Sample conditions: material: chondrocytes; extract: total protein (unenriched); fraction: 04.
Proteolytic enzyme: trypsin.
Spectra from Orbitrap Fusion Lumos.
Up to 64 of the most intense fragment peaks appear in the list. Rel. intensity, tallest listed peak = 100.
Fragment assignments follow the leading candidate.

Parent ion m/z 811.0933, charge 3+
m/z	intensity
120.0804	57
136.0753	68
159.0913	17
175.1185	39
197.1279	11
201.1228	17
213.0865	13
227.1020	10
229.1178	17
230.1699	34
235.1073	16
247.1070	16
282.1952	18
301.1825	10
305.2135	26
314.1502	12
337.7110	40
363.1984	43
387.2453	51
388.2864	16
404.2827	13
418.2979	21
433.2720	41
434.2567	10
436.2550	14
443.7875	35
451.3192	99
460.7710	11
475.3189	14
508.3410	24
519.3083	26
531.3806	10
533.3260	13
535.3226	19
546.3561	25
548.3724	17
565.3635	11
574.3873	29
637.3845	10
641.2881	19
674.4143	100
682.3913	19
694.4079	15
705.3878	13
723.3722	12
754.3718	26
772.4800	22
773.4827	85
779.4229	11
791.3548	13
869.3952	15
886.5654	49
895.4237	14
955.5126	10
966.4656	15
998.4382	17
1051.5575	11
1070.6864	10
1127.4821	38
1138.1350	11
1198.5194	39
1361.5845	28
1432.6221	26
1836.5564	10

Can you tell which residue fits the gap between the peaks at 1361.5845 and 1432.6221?
The distance between the peaks is 71.0376, which fits the residue mass of alanine (A), 71.0371.

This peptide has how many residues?
18 residues.

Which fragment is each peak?
136.0753,Y immonium
175.1185,y1
201.1228,int DI-CO
229.1178,int DI
235.1073,int AY
305.2135,whole tag
363.1984,y3
433.2720,b1
546.3561,b2
641.2881,y5
674.4143,b3
754.3718,y6
773.4827,b4
869.3952,y7
886.5654,b5
998.4382,y8
1070.6864,b7
1127.4821,y9
1198.5194,y10
1361.5845,y11
1432.6221,y12

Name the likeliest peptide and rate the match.
1. [+304.2071]-QLQVLLAYAEEDIYDTSR	99%

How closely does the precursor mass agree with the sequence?
The deviation from the calculated m/z of 811.0940 is -0.9 ppm.

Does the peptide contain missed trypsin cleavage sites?
None.

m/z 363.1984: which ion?
It is y3 at m/z 363.1984: the last 3 residues (TSR), charge 1+.